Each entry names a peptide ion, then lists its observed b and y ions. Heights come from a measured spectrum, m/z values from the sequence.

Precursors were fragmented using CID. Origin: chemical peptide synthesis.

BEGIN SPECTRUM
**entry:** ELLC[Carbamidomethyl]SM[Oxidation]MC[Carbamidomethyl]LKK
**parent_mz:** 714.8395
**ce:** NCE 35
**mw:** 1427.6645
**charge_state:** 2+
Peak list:
- 1299.6292 (1) = y10
- 1282.5663 (8) = b10
- 1186.5452 (19) = y9
- 1154.4713 (10) = b9
- 1073.4611 (43) = y8
- 1041.3872 (7) = b8
- 913.4304 (45) = y7
- 881.3566 (3) = b7
- 826.3984 (9) = y6
- 750.3161 (5) = b6
- 679.3630 (70) = y5
- 650.3182 (43) = y10^2+
- 641.7867 (12) = b10^2+
- 603.2807 (2) = b5
- 593.7762 (100) = y9^2+
- 548.3225 (19) = y4
- 537.2341 (23) = y8^2+
- 516.2487 (5) = b4
- 457.2188 (7) = y7^2+
- 388.2918 (10) = y3
- 356.2180 (27) = b3
- 340.1851 (9) = y5^2+
- 275.2078 (11) = y2
- 243.1339 (16) = b2
END SPECTRUM

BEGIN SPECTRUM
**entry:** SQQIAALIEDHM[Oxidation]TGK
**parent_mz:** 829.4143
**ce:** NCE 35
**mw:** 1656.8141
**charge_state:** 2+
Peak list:
- 1511.7158 (4) = b14
- 1454.6945 (8) = b13
- 1442.7308 (8) = y13
- 1353.6467 (9) = b12
- 1314.6722 (29) = y12
- 1206.6113 (11) = b11
- 1201.5881 (91) = y11
- 1130.5510 (77) = y10
- 1069.5524 (8) = b10
- 1059.5139 (80) = y9
- 954.5255 (11) = b9
- 946.4299 (100) = y8
- 833.3458 (4) = y7
- 756.3616 (6) = b14^2+
- 727.8508 (2) = b13^2+
- 721.8690 (34) = y13^2+
- 712.3988 (48) = b7
- 704.3032 (34) = y6
- 677.3270 (7) = b12^2+
- 657.8397 (10) = y12^2+
- 601.2977 (6) = y11^2+
- 599.3148 (25) = b6
- 589.2762 (41) = y5
- 530.2606 (2) = y9^2+
- 528.2776 (16) = b5
- 457.2405 (21) = b4
- 452.2173 (13) = y4
- 417.1765 (1) = y7^2+
- 344.1565 (23) = b3
- 305.1819 (6) = y3
END SPECTRUM

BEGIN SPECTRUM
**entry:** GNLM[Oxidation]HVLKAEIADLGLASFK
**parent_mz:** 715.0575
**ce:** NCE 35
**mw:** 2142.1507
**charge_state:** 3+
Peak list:
- 1475.8468 (1) = y14
- 1408.7253 (1) = b13
- 1362.7627 (1) = y13
- 1293.6984 (1) = b12
- 1234.6677 (10) = y12
- 1222.6613 (2) = b11
- 1163.6306 (11) = y11
- 1109.5771 (8) = b10
- 1043.5719 (1) = y19^2+
- 1034.5880 (40) = y10
- 999.0298 (9) = b19^2+
- 986.5504 (10) = y18^2+
- 980.5346 (11) = b9
- 930.0084 (17) = y17^2+
- 925.4957 (22) = b18^2+
- 921.5040 (100) = y9
- 909.4975 (12) = b8
- 881.9797 (42) = b17^2+
- 856.4907 (34) = y16^2+
- 850.4669 (77) = y8
- 846.4611 (20) = b16^2+
- 789.9191 (12) = b15^2+
- 787.9612 (13) = y15^2+
- 781.4025 (57) = b7
- 761.4083 (68) = b14^2+
- 738.4271 (13) = y14^2+
- 735.4399 (38) = y7
- 704.8663 (46) = b13^2+
- 681.8850 (18) = y13^2+
- 668.3185 (22) = b6
- 647.3528 (56) = b12^2+
- 622.3559 (99) = y6
- 611.8343 (77) = b11^2+
- 582.3190 (6) = y11^2+
- 569.2501 (8) = b5
- 565.3344 (18) = y5
- 555.2922 (62) = b10^2+
- 517.7977 (6) = y10^2+
- 490.7709 (20) = b9^2+
- 461.2556 (2) = y9^2+
- 455.2524 (8) = b8^2+
- 452.2504 (19) = y4
- 432.1911 (5) = b4
- 391.2049 (2) = b7^2+
- 381.2133 (24) = y3
- 368.2236 (3) = y7^2+
- 334.6629 (1) = b6^2+
- 294.1812 (7) = y2
- 285.1557 (4) = b3
- 285.1287 (4) = b5^2+
- 283.1708 (1) = y5^2+
END SPECTRUM